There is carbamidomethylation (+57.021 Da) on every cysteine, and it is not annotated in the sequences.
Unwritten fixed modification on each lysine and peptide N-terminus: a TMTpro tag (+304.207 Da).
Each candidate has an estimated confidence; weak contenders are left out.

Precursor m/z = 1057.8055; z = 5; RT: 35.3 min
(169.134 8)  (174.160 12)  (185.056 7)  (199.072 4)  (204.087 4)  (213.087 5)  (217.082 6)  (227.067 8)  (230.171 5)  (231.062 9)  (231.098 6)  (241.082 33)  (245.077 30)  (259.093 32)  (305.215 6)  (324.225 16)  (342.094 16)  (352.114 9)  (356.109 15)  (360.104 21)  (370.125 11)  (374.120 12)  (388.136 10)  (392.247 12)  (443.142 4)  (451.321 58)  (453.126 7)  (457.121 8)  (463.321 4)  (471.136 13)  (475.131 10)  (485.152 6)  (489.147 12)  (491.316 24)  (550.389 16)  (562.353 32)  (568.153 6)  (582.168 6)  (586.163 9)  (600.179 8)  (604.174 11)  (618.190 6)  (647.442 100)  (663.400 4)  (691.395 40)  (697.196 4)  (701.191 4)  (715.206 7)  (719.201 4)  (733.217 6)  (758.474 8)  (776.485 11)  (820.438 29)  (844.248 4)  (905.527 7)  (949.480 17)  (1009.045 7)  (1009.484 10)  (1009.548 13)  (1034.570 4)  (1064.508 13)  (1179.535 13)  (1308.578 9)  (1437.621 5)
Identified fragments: 451.321: y1+, 550.389: y2+, 647.442: y3+, 324.225: y3++, 776.485: y4+, 905.527: y5+, 1034.570: y6+, 392.247: b1+, 491.316: b2+, 562.353: b3+, 691.395: b4+, 820.438: b5+, 949.480: b6+, 1064.508: b7+, 1179.535: b8+, 1308.578: b9+, 1437.621: b10+, 758.474: y4-H2O+, 463.321: a2+, 663.400: a4+, 217.082: int ED-CO, 227.067: int ED-H2O, 231.062: int DD, 231.098: int EE-CO, 241.082: int EE-H2O, 245.077: int ED, 259.093: int EE, 342.094: int EDD-H2O, 356.109: int EED-H2O, 360.104: int EDD, 370.125: int EEE-H2O, 374.120: int EED, 388.136: int EEE, 475.131: int DEDD, 489.147: int EEDD, 305.215: whole tag
Interpretation: SVAEEEDDEEEDEDDEDEDDEEEDDEDDDEEEEEEEPVK
Match confidence: strong
Could also be: none in contention
Molecular formula: C195[13C]14H304N42[15N]4O113
Calculated mass: 5283.9807 Da
Explained intensity: 77%
Backbone bonds with an ion: 16 of 38
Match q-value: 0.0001
Source protein: Nucleolin (Ncl, P09405)
Protein positions: 238-276
Protein's organism: Mus musculus
Neutral mass: 5283.991 Da

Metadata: Sample: Mus musculus. The study tests whether chronic continuous hypoxia (11% oxygen) prevents neurodegeneration in a mouse Parkinson's disease model made by intrastriatal injection of alpha-synuclein preformed fibrils, with alpha-synuclein monomer as the control. Substantia nigra proteomes and phosphoproteomes from four groups (monomer or fibril injection, each under normoxia or hypoxia) were quantified by TMTpro multiplexing. Recorded for this sample: strain: C57BL/6J; material: substantia nigra; extract: phosphopeptide enrichment (Fe-NTA); method: TMTpro multiplex, Orbitrap LC-MS/MS; mixed conditions: alpha-synuclein monomer or preformed fibril injection, normoxia (21% oxygen) or hypoxia (11% oxygen). The digest was prepared with trypsin. Fragmentation = HCD.